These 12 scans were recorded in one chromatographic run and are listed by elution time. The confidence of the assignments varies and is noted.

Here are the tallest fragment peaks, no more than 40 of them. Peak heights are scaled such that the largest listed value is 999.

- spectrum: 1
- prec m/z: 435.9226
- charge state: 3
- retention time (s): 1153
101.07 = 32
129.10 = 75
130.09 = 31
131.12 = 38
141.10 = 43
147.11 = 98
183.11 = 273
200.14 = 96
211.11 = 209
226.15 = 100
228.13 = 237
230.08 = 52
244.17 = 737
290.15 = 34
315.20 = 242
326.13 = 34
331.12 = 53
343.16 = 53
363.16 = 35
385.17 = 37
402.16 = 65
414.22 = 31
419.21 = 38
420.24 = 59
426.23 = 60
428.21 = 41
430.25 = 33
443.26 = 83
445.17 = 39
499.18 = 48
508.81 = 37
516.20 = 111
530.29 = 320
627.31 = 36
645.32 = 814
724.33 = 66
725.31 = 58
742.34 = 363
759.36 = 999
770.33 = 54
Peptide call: RIHIKRPDDR
Match probability: 60%
Fragment annotation: y2 290.15, parent-17(3+) 430.25, b8(2+) 508.81
Apparently also in the isolation window: LNDSQAPK/2 at m/z 436.73, with y1 147.11, b2 228.13, y2 244.17, y3 315.20, b3 343.16, y4 443.26, y5 530.29, y6 645.32, y7 759.36

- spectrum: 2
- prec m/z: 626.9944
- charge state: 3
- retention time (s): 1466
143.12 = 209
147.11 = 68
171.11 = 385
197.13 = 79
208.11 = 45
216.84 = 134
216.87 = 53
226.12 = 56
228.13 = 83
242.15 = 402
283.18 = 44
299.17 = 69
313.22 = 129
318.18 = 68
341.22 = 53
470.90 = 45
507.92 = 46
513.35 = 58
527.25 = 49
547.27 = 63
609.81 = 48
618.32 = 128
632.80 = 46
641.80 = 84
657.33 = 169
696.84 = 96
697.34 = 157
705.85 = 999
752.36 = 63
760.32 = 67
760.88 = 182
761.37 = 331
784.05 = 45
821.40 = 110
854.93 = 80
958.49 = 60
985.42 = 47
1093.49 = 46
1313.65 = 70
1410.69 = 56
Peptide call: VAAVQPPEEGPSRKDGNK
Match probability: 90%
Fragment annotation: a2 143.12, y1 147.11, b2 171.11, internal-QP 226.12, internal-VQ 228.13, b3 242.15, internal-AVQ 299.17, a4 313.22, y3 318.18, b4 341.22, y12(2+) 657.33, y13-18(2+) 696.84, y13-17(2+) 697.34, y13(2+) 705.85, y14-18(2+) 760.88, y14-17(2+) 761.37, y16(2+) 854.93, y9 958.49, y12 1313.65, y13 1410.69

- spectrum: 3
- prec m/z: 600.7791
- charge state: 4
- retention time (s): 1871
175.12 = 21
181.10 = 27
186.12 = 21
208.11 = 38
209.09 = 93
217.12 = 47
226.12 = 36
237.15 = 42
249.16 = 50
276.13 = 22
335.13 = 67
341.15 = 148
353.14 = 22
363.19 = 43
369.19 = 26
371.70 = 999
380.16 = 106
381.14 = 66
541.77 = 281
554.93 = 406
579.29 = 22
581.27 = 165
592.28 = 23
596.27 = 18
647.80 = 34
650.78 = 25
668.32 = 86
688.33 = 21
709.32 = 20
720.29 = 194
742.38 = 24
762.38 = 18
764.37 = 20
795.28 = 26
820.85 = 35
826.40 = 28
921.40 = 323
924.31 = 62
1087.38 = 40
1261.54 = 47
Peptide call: QPGDPGADPRDPDPGADPGDRAAR
Match probability: 90%
Fragment annotation: y1 175.12, b2-18 208.11, b2-17 209.09, b2 226.12, y4(2+) 237.15, internal-DPGA 341.15, y7-17(2+) 363.19, internal-DPR 369.19, y7(2+) 371.70, b4-18 380.16, b4-17 381.14, y11(2+) 541.77, y16(3+) 554.93, internal-PRDPD 581.27, parent-18(4+) 596.27, y13(2+) 647.80, b13-18(2+) 650.78, y20(3+) 668.32, b8-18 720.29, y7 742.38, b17-18(2+) 820.85

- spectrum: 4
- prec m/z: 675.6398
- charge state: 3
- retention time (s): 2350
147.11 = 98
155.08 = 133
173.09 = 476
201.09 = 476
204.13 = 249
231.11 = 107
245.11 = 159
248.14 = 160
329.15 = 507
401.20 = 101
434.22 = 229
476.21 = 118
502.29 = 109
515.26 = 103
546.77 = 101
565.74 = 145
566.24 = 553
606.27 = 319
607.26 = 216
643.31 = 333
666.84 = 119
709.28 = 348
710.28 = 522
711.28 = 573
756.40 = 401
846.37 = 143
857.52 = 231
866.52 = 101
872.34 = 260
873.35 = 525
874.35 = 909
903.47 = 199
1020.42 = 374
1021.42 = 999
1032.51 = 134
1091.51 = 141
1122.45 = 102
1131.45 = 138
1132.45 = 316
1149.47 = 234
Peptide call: KPM(+15.99)SQEEM(+15.99)EFIQRGGPE
Match probability: 90%
Fragment annotation: y2 245.11, y5 515.26, y6 643.31, y7 756.40, b7 846.37, y8 903.47, y9 1032.51, b9 1122.45

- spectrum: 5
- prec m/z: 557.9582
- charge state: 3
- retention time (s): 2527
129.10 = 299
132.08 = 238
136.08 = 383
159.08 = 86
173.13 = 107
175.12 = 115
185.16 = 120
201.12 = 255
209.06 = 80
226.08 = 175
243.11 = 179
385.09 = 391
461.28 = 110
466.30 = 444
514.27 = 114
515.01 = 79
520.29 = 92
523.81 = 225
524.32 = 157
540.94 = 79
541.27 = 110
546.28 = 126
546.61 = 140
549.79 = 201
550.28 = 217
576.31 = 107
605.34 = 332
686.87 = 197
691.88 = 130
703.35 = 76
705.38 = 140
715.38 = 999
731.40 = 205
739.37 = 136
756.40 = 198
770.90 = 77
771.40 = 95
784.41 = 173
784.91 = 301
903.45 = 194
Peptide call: NQGYYDYVKPRLR
Match probability: 99%
Fragment annotation: imm(Y) 136.08, y1 175.12, b2-17 226.08, b2 243.11, y7(2+) 466.30, y8(2+) 523.81, y9(2+) 605.34, y10(2+) 686.87, y11(2+) 715.38, y12-17(2+) 770.90, y12-17(2+) 13C 771.40

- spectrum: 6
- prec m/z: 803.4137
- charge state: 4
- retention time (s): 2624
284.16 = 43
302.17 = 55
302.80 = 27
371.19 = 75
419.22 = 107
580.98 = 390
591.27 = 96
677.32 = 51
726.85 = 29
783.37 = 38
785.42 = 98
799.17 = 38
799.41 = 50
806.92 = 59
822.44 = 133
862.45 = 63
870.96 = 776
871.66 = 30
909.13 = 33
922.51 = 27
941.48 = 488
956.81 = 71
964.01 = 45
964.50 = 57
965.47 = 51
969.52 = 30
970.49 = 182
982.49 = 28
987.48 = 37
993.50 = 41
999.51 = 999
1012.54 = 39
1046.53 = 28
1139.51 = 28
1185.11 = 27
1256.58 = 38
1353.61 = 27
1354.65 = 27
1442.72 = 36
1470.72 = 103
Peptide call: TLSSPSNRPSGEASVPPTSAVGRMYPPRSPK
Match probability: 60%
Fragment annotation: b3-18 284.16, b3 302.17, b4-18 371.19, y16(3+) 580.98, b14-18(2+) 677.32, b15-18(2+) 726.85, y15(2+) 822.44, y16-17(2+) 862.45, y16(2+) 870.96, y26(3+) 909.13, y27(3+) 941.48, y18(2+) 964.01, y28(3+) 970.49, y29(3+) 999.51, a15 1442.72, b15 1470.72

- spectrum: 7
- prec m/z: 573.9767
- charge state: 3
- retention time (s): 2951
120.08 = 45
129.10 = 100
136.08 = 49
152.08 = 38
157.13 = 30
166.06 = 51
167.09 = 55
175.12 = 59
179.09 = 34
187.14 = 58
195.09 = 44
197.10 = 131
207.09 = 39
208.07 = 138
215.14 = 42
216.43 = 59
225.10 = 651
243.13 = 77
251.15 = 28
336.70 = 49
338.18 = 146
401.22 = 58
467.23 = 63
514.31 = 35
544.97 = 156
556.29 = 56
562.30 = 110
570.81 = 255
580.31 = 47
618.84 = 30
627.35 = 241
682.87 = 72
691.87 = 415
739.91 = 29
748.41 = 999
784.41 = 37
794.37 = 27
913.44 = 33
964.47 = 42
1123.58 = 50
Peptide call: SHLELPLEENLNRR
Match probability: 99%
Fragment annotation: y1 175.12, a2 197.10, b2-18 207.09, internal-LE-28 215.14, b2 225.10, internal-LE 243.13, internal-HL 251.15, y5(2+) 336.70, b3 338.18, y6(2+) 401.22, b4 467.23, y13(3+) 544.97, b5-18 562.30, y9(2+) 570.81, b5 580.31, y10-17(2+) 618.84, y10(2+) 627.35, y11-18(2+) 682.87, y11(2+) 691.87, y12-17(2+) 739.91, y12(2+) 748.41, y6-17 784.41, y7-17 913.44, y9-17 1123.58

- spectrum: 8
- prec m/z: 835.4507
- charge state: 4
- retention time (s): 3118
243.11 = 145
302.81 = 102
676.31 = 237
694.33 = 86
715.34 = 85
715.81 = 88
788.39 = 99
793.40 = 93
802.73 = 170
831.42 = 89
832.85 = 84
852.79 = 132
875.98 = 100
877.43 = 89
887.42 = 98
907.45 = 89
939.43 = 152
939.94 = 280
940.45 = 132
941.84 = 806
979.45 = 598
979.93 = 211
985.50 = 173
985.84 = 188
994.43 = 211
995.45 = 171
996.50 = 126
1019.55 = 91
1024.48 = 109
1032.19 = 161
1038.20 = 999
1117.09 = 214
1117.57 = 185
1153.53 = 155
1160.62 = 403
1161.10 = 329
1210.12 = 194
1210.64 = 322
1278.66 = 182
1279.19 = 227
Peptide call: LIGTMPGIHVSPEQQQQQLHSLREQVRTK
Match probability: 90%
Fragment annotation: y21(3+) 852.79, y14(2+) 875.98, y24(3+) 941.84, y27(3+) 1038.20, y18(2+) 1117.09, y19(2+) 1160.62, y20(2+) 1210.12, y21(2+) 1278.66

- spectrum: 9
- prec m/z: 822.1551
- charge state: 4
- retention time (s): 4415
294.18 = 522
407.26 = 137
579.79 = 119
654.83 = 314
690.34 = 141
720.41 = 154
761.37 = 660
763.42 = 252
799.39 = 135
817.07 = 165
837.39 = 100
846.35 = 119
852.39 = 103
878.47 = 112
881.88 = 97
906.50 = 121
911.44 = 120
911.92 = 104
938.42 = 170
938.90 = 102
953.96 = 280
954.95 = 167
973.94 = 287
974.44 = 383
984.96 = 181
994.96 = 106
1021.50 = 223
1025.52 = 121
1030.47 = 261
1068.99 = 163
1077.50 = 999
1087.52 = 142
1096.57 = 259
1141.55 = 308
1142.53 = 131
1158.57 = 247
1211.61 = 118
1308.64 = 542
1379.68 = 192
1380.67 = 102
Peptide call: HVRDVIWSQEEPQNMGPWSFVSPRFEK
Match probability: 60%
Fragment annotation: b11(2+) 690.34, b6 720.41, y6 763.42, b7 906.50, b16(2+) 953.96, y9 1096.57, b11 1379.68, y23-18(2+) 1380.67

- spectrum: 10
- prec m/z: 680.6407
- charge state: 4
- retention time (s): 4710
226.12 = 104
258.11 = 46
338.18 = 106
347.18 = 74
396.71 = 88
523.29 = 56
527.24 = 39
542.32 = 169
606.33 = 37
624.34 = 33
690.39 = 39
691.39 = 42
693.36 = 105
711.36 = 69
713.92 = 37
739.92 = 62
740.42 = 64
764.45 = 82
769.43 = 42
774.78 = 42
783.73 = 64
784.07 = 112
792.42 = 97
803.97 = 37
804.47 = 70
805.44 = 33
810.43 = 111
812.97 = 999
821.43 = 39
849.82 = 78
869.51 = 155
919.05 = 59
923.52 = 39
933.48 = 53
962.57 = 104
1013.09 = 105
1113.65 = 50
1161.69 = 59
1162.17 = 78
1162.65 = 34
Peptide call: ATPGAPSLTSVIPTAVERLKEQNLVK
Match probability: 90%
Fragment annotation: internal-PGA 226.12, internal-EQ 258.11, internal-PGAPSL 523.29, y14(3+) 542.32, y12(2+) 713.92, y13(2+) 764.45, y21(3+) 774.78, y14-18(2+) 803.97, y14-17(2+) 804.47, y14(2+) 812.97, y24(3+) 849.82, y15(2+) 869.51, y16(2+) 919.05, y17(2+) 962.57, y18(2+) 1013.09

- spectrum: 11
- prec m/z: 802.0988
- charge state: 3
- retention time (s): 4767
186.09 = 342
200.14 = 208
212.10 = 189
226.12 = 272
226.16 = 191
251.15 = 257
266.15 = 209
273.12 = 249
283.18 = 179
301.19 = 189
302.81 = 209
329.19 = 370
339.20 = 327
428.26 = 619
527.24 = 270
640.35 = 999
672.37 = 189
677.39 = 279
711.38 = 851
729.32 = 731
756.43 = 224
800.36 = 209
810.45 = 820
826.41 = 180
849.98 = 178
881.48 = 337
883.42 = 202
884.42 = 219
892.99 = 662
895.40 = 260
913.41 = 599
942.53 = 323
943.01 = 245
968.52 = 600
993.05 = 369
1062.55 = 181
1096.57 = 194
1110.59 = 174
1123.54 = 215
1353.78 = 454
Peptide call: ANSFTVSSVSAPSWLHRFIIGK
Match probability: 90%
Fragment annotation: b2 186.09, b3 273.12, y11(2+) 677.39, y13(2+) 756.43, y16(2+) 892.99, y17(2+) 942.53, y18(2+) 993.05, y11 1353.78

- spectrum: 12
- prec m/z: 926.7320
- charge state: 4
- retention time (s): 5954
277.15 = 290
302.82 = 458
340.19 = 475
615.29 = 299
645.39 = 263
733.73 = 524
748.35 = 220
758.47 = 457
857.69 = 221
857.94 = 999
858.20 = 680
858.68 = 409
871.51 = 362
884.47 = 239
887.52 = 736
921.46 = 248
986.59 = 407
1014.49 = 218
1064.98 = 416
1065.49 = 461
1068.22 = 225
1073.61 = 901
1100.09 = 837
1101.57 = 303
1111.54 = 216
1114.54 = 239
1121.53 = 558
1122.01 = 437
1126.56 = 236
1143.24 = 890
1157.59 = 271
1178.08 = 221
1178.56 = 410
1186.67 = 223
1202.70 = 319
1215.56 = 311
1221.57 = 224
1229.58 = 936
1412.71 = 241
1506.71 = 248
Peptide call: YLPELMAEKDSLDPSFTHAMQLLSVEIEKIQK
Match probability: 90%
Fragment annotation: b2 277.15, internal-LPE 340.19, y5 645.39, y19(3+) 733.73, y6 758.47, y30(4+) 857.69, y7 887.52, y8 986.59, b19-17(2+) 1064.98, y9 1073.61, y19(2+) 1100.09, y30(3+) 1143.24, y20(2+) 1157.59

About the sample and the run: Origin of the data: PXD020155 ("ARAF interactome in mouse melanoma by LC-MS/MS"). Source species: Mus musculus. The study asks which proteins bind ARAF in NRAS-mutated mouse melanoma cells. Endogenous ARAF was immunoprecipitated from ARAF-only cells (BRAF and CRAF double knockout, 5 replicates) and from control cells with shRNA knockdown of ARAF (4 replicates). The immune complexes were compared by label-free quantitative LC-MS/MS. Experimental condition: strain: NRAS-mutated mouse melanoma cells; material: cultured melanoma cells; medium: HAM F-12 with 10% fetal bovine serum; extract: anti-ARAF immunoprecipitation, on-bead tryptic digest. Proteins were cut into peptides with trypsin. These are HCD spectra acquired on Q Exactive HF-X.